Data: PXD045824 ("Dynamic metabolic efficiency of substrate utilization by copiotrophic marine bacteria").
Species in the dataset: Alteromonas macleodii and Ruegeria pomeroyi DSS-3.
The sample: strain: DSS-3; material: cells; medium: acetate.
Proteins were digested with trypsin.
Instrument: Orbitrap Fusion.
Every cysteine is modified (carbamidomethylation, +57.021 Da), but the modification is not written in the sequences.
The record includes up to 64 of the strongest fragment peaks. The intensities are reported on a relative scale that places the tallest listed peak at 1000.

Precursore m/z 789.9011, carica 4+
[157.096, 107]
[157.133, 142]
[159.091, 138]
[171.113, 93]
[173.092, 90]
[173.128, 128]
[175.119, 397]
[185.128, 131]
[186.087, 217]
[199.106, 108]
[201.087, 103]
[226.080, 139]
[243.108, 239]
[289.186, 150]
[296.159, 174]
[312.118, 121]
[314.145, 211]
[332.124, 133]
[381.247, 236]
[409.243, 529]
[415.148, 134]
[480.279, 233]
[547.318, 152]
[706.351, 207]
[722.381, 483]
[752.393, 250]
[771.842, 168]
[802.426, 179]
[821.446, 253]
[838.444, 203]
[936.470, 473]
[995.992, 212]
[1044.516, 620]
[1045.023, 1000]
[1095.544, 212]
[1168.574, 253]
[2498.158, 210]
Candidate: (pyro)-QIALANQVFTPSDDAVTEAREILAAMEAAK - 90%
Elemental formula: C137H222N36O47S; Calculated mass: 3155.5809 Da; Intensity explained: 55%; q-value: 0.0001; From protein: L-malyl-CoA/beta-methylmalyl-CoA lyase (mclA, Q5LMF5); Protein positions: 255-284; Measured neutral mass: 3155.575 Da; Residues the ladder does not order: Q1-A3, N6-Q7, F9-T10, S12-V16, T17-E27, A28-K30
Peak labels: [(289.186, "y(3)"), (296.159, "b(3)"), (314.145, "internal ANQ"), (332.124, "internal AME"), (381.247, "a(4)"), (409.243, "b(4)"), (415.148, "internal PSDD"), (480.279, "b(5)"), (722.381, "b(7)"), (752.393, "y(14)++"), (821.446, "b(8)"), (995.992, "y(19)++"), (1044.516, "y(20)++"), (1045.023, "y(20)++ M+1"), (1168.574, "y(22)++")]